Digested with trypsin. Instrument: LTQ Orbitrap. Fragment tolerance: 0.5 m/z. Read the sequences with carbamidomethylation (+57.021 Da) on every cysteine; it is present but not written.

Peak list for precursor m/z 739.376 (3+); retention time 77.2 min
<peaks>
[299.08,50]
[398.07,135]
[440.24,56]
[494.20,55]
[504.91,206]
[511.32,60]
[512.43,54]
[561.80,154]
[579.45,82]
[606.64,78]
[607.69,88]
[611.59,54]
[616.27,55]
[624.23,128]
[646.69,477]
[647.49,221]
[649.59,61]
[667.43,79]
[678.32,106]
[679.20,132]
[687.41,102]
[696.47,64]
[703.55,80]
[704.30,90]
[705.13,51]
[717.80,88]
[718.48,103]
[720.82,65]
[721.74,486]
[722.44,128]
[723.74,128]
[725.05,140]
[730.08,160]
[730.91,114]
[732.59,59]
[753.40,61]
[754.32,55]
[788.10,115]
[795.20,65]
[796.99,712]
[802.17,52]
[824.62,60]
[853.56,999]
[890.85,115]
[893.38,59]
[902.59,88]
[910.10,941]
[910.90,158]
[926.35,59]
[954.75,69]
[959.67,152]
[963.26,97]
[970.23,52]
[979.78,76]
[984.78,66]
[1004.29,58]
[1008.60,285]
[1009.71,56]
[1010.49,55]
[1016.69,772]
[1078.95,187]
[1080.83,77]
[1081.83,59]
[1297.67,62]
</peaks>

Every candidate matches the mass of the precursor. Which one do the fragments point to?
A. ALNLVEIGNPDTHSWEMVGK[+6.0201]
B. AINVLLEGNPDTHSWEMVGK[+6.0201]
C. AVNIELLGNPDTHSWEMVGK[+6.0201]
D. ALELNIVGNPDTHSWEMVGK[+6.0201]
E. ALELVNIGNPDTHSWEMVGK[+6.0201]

B. Matching b and y ions: 18 for A, 21 for B, 14 for C, 13 for D and 13 for E.

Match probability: 0.99
Assigned peaks: 440.24 is y4, 646.69 is y11^2, 704.30 is y12^2, 732.59 is y13^2, 796.99 is y14^2, 853.56 is y15^2, 910.10 is y16^2, 959.67 is y17^2, 1016.69 is y18^2, 678.32 is y18^3, 299.08 is b3, 398.07 is b4, 624.23 is b6, 753.40 is b7, 954.75 is b17^2, 494.20 is b5-NH3, 722.44 is b14-H2O^2